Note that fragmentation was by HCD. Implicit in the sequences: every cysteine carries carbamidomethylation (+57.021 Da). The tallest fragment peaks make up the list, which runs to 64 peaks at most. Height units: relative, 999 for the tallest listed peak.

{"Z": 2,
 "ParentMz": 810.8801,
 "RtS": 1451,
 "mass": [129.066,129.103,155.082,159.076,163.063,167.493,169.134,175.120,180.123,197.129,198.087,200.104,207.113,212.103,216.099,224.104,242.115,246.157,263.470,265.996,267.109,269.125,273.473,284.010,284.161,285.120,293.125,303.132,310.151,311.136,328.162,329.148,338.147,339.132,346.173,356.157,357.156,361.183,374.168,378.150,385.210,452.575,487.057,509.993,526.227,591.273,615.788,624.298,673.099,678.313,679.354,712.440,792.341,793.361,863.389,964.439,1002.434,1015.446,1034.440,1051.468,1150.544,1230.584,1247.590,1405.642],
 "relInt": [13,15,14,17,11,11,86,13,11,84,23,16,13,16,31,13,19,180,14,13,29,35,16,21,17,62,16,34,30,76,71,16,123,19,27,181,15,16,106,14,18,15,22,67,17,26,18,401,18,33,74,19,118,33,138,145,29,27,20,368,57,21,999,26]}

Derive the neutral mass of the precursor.
1619.746 Da, where the mass equals 2 times (m/z − 1.00728).

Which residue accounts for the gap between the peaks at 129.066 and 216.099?
The separation is 87.033, consistent with serine (S) at residue mass 87.032.

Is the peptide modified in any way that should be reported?
No reportable modification.

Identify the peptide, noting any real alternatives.
AGSSAPVSTANSTEDAR
Chance of being right: 99%

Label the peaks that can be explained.
b2 at 129.066, SA internal at 159.076, PV-28 internal at 169.134, y1 at 175.120, PV internal at 197.129, b3-18 at 198.087, b3 at 216.099, y2 at 246.157, PVS internal at 284.161, b4-18 at 285.120, b4 at 303.132, a5 at 346.173, b5-18 at 356.157, y3 at 361.183, b5 at 374.168, PVST internal at 385.210, y5 at 591.273, y12-17(2+) at 615.788, y12(2+) at 624.298, y6 at 678.313, y7 at 792.341, y8 at 863.389, y9 at 964.439, y10-17 at 1034.440, y10 at 1051.468, y11 at 1150.544, y12 at 1247.590

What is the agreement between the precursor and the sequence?
Theoretical m/z = 810.8766, thus error = +4.3 ppm.

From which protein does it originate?
Raftlin (RFTN1, Q14699), residues 172 to 188.

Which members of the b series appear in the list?
b2, b3, b4 and b5.

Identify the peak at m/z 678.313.
Assignment for m/z 678.313: y6, i.e. the last 6 residues (STEDAR), charge 1+.